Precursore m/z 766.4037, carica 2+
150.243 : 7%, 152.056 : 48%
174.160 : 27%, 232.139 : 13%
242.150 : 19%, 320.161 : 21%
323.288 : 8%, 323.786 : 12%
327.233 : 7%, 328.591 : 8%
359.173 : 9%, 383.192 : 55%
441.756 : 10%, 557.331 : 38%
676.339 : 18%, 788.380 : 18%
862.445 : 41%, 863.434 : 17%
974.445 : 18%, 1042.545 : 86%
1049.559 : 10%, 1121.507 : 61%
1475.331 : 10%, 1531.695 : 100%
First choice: TAFGLPDTATPAEIK (60%)
Fragment ions: 320.161 is b3, 359.173 is b4-H2O, 383.192 is int GLPD, 557.331 is y5, 1042.545 is y10

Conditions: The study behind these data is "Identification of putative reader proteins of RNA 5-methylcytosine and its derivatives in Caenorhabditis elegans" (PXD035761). Species: Caenorhabditis elegans. Proteins were cut into peptides with trypsin. Spectra from Q Exactive. Where isotope peaks gave a fragment's charge, it was converted to its singly charged m/z.